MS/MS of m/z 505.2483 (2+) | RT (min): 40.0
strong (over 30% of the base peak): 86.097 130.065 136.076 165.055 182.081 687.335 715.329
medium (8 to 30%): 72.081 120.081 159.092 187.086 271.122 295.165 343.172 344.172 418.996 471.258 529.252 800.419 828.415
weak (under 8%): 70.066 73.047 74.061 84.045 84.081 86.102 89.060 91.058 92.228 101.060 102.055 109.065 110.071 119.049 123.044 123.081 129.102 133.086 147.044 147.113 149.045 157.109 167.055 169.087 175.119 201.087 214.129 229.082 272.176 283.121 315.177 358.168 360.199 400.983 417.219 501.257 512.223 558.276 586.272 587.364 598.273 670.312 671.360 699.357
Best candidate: RGEWWLY
Posterior probability: 95%
Modified residues: none; Chemical formula: C50H64N12O11; Monoisotopic mass: 1008.4818 Da; Share of listed intensity explained: 56%; Specificity: one end was not made by the enzyme; Order not shown by the fragments: R1-G2
Assignments: 84.045: immonium E-H2O; 86.097: immonium L/I; 102.055: immonium E; 136.076: immonium Y; 159.092: immonium W; 182.081: y1; 214.129: b2; 295.165: y2; 315.177: a3; 343.172: b3; 358.168: b5++; 501.257: a4; 512.223: b4-NH3; 529.252: b4; 687.335: a5; 715.329: b5; 800.419: a6; 828.415: b6

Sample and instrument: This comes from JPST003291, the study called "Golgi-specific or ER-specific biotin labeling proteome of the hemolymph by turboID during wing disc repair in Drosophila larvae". The sample was sourced from Drosophila melanogaster. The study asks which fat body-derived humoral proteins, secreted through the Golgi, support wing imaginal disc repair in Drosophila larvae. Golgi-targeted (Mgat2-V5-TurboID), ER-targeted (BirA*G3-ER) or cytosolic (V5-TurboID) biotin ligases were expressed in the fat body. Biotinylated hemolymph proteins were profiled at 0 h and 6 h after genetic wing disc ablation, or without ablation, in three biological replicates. Conditions of this sample: material: larval hemolymph; genotype: fat body Mgat2-V5-TurboID (Golgi-targeted); treatment: wing disc ablation. Enzyme: trypsin. Instrument: Q Exactive (fragmentation by HCD).